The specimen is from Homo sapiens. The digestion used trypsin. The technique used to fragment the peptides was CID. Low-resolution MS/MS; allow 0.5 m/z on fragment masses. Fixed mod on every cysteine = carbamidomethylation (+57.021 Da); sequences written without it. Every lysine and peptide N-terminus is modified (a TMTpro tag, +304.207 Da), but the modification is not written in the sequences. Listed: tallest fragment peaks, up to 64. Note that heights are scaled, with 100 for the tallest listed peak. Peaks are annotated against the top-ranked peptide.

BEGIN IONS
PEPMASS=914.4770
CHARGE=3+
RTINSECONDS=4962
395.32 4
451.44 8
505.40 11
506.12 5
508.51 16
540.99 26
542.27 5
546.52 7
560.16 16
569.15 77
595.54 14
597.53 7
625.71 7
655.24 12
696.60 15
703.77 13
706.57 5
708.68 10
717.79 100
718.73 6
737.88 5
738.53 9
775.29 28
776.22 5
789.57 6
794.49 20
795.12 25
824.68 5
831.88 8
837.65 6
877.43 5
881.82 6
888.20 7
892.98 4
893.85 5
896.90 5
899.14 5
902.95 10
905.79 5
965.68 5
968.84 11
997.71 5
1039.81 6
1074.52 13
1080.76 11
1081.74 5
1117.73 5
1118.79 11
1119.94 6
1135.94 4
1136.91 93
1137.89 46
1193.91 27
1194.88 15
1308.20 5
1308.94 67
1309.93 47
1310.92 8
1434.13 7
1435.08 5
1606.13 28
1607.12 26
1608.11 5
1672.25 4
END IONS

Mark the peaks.
y1 at 451.44, y2 at 508.51, y3 at 595.54, y4 at 696.60, y5 at 824.68, y7 at 968.84, y8 at 1039.81, y9 at 1136.91, y9 2+ at 569.15, y10 2+ at 625.71, y12 at 1434.13, y12 2+ at 717.79, y13 2+ at 775.29, y14 2+ at 831.88, b2 at 546.52, b3 at 706.57, b4 at 837.65, b6 2+ at 505.40, b7 at 1080.76, b7 2+ at 540.99, b8 at 1193.91, b9 at 1308.94, b9 2+ at 655.24, b10 2+ at 703.77, b12 at 1606.13, b18 2+ at 1074.52, b19 2+ at 1117.73, y6-H2O at 893.85, y9-H2O at 1118.79, y12-H2O 2+ at 708.68, b7 13C at 1081.74, y9 13C at 1137.89, b8 13C at 1194.88, b9 13C at 1309.93, y12 13C at 1435.08, b12 13C at 1607.12

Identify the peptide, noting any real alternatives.
#1 QICMDGALDPSLPAGSQTSGK [very strong, 99%]

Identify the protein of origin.
WD repeat- and FYVE domain-containing protein 4 (WDFY4, Q6ZS81), residues 1567 to 1587.

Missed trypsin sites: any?
Missed sites: 0.